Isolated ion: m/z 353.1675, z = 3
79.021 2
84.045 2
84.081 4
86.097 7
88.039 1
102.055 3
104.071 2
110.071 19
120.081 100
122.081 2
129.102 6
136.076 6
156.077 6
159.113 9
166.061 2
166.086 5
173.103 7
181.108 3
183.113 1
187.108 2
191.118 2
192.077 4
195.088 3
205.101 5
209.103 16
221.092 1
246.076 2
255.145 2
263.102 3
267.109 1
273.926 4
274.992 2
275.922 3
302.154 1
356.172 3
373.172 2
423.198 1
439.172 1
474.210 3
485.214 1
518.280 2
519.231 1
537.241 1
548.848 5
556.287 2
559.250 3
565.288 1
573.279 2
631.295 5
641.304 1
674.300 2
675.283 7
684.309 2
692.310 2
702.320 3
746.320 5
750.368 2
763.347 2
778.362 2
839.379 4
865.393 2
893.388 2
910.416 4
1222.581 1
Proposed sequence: FAHEVGHNF
Match probability: 99%
Modified residues: none | Molecular formula: C49H64N14O13 | Theoretical neutral mass: 1056.4777 Da | Mass error: +2.8 ppm | Intensity explained: 59% | Cleavages seen: 8 of 8 | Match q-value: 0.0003 | Organism: Homo sapiens | Residues the ladder does not order: none
Peak assignments:
79.021 2 n/a
84.045 2 immonium E-H2O
84.081 4 n/a
86.097 7 n/a
88.039 1 n/a
102.055 3 immonium E
104.071 2 n/a
110.071 19 immonium H
120.081 100 immonium F
122.081 2 n/a
129.102 6 n/a
136.076 6 n/a
156.077 6 n/a
159.113 9 n/a
166.061 2 n/a
166.086 5 y1
173.103 7 n/a
181.108 3 internal-AH-CO
183.113 1 n/a
187.108 2 n/a
191.118 2 a2
192.077 4 n/a
195.088 3 internal-GH
205.101 5 n/a
209.103 16 internal-AH
221.092 1 n/a
246.076 2 n/a
255.145 2 n/a
263.102 3 y2-NH3
267.109 1 internal-HE
273.926 4 n/a
274.992 2 n/a
275.922 3 n/a
302.154 1 n/a
356.172 3 b3
373.172 2 n/a
423.198 1 internal-HEVG
439.172 1 n/a
474.210 3 y4
485.214 1 b4
518.280 2 n/a
519.231 1 n/a
537.241 1 n/a
548.848 5 n/a
556.287 2 n/a
559.250 3 n/a
565.288 1 n/a
573.279 2 y5
631.295 5 n/a
641.304 1 b6
674.300 2 n/a
675.283 7 n/a
684.309 2 y6-H2O
692.310 2 n/a
702.320 3 y6
746.320 5 n/a
750.368 2 a7
763.347 2 n/a
778.362 2 b7
839.379 4 y7
865.393 2 n/a
893.388 2 y8-NH3
910.416 4 y8
1222.581 1 n/a

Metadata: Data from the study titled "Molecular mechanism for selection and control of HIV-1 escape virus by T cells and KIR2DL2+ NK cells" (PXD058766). Species listed for the study: Homo sapiens and Human immunodeficiency virus 1. Sample details: strain: CD4.221-C*12:02; material: B lymphoblastoid cells; treatment: HIV-1 NL4-3 PolV472A infection; genotype: virus Pol V472A mutant; time: 3 days post infection; extract: HLA class I peptides (W6/32 immunoprecipitation); fraction: even fraction pool. Sample preparation did not include digestion with a protease. Instrument of acquisition: Q Exactive HF.